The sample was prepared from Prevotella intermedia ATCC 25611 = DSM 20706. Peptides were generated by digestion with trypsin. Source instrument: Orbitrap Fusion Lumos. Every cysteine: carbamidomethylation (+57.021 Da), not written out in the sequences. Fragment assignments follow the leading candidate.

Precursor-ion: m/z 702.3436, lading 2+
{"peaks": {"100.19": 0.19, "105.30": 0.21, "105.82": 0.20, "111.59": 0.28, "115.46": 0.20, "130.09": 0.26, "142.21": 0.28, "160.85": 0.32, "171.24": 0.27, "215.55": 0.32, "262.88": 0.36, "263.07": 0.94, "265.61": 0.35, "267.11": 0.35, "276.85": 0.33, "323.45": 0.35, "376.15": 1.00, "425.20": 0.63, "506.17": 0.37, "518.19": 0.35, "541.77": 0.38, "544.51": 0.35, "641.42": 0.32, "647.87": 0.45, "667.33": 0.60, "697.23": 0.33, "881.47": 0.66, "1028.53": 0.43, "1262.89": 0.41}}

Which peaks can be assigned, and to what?
y3 +YDK at 425.20, y5 +IE at 667.33, y7 +TI at 881.47, y8 +F at 1028.53, b2 +M[Oxidation]D at 263.07, b3 +L at 376.15, y1-NH3 at 130.09

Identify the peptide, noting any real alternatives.
M[Oxidation]DLFTIIEYDK [0.99]

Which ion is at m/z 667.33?
m/z 667.33 is identified as y5, representing the last 5 residues (IEYDK), charge 1+.

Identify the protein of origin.
Phosphatidic acid phosphatase type 2/haloperoxidase domain-containing protein (CTM53_11015, A0AAJ3RQS1), residues 1 to 11 (other genes whose proteins hold it: 13).